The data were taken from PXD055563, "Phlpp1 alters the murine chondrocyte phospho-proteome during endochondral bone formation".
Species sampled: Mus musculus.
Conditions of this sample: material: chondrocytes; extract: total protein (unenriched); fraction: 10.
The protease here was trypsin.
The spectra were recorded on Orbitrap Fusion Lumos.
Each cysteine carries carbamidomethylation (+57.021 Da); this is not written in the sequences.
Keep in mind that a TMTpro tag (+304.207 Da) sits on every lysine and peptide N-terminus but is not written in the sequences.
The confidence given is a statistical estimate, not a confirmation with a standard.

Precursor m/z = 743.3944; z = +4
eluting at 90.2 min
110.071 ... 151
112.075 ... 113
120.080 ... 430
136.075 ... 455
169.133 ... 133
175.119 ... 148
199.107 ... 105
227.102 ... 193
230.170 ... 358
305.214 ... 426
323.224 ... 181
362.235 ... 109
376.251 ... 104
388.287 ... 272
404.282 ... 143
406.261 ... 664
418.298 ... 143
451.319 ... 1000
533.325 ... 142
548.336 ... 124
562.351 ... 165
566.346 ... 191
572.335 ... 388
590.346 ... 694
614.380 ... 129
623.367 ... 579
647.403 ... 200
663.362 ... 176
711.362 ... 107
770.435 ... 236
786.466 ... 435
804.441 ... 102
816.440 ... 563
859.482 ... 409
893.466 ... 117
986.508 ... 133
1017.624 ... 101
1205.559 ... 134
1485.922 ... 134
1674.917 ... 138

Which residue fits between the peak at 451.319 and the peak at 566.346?
Gap: 115.027 | Match: aspartate (D) | Residue mass: 115.027

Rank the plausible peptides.
TPSPEPVDKDFYSEFGDK
Certainty: confident, 99%

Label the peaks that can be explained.
- y1, 451.319
- b3, 590.346
- b1, 406.261
- y3, 623.367
- b5, 816.440
- immonium Y, 136.075
- immonium F, 120.080
- whole tag, 305.214
- internal-PVDKD, 859.482
- b3-H2O, 572.335
- y4, 770.435
- internal-VDK, 647.403
- internal-PE, 227.102
- y2, 566.346
- internal-DKD, 663.362
- a3, 562.351
- b10, 1674.917
- y6, 986.508
- y2-H2O, 548.336
- internal-PE-CO, 199.107

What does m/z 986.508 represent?
m/z 986.508, ion y6, the last 6 residues (SEFGDK), charge 1+.